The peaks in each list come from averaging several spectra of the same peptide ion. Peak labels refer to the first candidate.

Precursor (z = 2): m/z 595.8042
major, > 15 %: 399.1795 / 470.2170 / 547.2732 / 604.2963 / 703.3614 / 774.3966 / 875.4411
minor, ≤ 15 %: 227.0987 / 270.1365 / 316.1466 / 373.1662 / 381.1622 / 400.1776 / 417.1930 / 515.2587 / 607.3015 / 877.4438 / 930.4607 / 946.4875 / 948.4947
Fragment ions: y6 (604.2963); y7 (703.3614); y8 (774.3966); y9 (875.4411); b5-H2O (470.2170); b4-H2O (399.1795); y5 (547.2732); b4 (417.1930); b3 (316.1466); y10 (946.4875); int. SVAD (373.1662); b2-H2O (227.0987); y11-H2O++ (515.2587); b4-H2O iso1 (400.1776)
Peptide: (+42.01)-TTATAVGSVADR
Probability correct: 99%
Not ruled out: -
Explained intensity: 95%

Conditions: Taxon: Zea mays. The technique used to fragment the peptides was CID.